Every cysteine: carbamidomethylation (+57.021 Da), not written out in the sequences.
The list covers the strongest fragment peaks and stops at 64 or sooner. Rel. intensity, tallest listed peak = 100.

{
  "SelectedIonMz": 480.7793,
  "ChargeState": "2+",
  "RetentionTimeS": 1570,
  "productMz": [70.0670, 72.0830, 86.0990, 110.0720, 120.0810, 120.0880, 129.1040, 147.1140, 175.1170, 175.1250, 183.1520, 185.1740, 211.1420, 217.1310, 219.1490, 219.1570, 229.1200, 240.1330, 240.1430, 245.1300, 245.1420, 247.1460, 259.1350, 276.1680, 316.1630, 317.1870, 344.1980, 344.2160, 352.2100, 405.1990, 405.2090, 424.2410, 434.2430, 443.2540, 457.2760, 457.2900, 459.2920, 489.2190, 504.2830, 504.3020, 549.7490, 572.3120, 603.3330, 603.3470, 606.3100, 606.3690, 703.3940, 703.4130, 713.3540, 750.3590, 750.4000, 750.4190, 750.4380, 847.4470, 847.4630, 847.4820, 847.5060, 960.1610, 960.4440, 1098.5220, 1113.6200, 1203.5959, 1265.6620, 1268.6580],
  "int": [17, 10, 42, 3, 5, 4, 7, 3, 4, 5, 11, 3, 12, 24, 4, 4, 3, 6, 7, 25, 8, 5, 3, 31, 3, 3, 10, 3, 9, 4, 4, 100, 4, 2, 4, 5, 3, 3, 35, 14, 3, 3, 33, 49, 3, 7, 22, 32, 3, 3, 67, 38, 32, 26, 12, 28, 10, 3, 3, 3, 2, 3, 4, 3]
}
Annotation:
ion	m/z
y1+	175.12
y2+	276.17
y3+	405.21
y4+	504.28
y5+	603.35
y6+	750.42
y7+	847.46
y7++	424.24
b2+	211.14
b4+	457.28
y2-NH3+	259.14
a2+	183.15
internal FV-CO	219.15
internal VE	229.12
internal PF	245.13
internal FV	247.15
internal PFV	344.20
internal PFVVE	572.31
Imm-P	70.07
Imm-V	72.08
Imm-L/I	86.10
Imm-F	120.08
Match: IPFVVETR (confidence 0.99)
Elemental formula: C45H73N11O12 | Calculated mass: 959.5440 Da | Explained intensity: 51% | Observed mass: 959.544 Da

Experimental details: This sample is of Streptomyces globisporus origin. Recorded for this sample: material: mycelium; setting: rhizosphere isolate of wild medicinal plants; medium: ISP-4 broth; time: 3 days growth; extract: intracellular proteins, tryptic digest. Proteins were digested with trypsin. The spectra were recorded on TripleTOF 5600.